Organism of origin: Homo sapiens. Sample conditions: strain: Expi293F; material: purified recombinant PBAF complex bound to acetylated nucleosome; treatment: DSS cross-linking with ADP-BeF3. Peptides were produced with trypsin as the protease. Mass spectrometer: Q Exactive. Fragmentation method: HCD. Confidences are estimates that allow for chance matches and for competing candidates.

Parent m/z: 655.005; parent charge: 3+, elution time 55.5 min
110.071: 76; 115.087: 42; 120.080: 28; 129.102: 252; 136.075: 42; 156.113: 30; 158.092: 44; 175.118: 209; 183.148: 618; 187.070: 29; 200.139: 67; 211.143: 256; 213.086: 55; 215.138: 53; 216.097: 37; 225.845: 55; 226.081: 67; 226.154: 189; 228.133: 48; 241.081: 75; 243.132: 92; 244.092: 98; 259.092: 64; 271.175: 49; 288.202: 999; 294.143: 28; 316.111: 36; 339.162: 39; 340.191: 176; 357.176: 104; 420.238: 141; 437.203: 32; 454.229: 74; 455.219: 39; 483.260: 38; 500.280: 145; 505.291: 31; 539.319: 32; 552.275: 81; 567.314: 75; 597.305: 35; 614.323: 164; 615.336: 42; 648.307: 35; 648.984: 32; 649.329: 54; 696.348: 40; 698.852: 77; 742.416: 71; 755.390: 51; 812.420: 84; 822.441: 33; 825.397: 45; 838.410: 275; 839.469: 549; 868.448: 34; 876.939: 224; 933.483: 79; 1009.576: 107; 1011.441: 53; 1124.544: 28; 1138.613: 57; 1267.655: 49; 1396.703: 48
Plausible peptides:
#1 PLENLEEEGLPKNPDLR (99%)
PTMs: none
Chemical formula: C85H139N23O30
Theoretical neutral mass: 1962.0058 Da
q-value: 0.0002
Protein match: 26S proteasome non-ATPase regulatory subunit 6 (PSMD6, Q15008)
Taxon: Homo sapiens
Order not shown by the fragments: G9-L10, P14-D15
Fragment matches:
y(1)-NH3+	158.092
y(1)+	175.118
a(2)+	183.148
EG internal	187.070
NL-CO internal	200.139
b(2)+	211.143
PD internal	213.086
LE-CO internal	215.138
EN-CO internal	216.097
EN-H2O internal	226.081
PK internal	226.154
NL internal	228.133
EE-H2O internal	241.081
LE internal	243.132
EN internal	244.092
EE internal	259.092
y(2)-NH3+	271.175
y(2)+	288.202
EEG internal	316.111
LEN-H2O internal	339.162
LEN internal	357.176
y(7)++	420.238
b(4)-NH3+	437.203
b(4)+	454.229
y(4)+	500.280
y(9)++	505.291
a(5)+	539.319
PKNPD internal	552.275
b(5)+	567.314
y(5)+	614.323
p-NH3+++	649.329
b(6)+	696.348
y(12)++	698.852
y(6)+	742.416
y(13)++	755.390
y(14)++	812.420
y(7)-NH3+	822.441
b(7)+	825.397
b(15)++	838.410
y(7)+	839.469
y(15)++	876.939
y(16)++	933.483
y(9)+	1009.576
b(10)+	1124.544
y(10)+	1138.613
y(11)+	1267.655
y(12)+	1396.703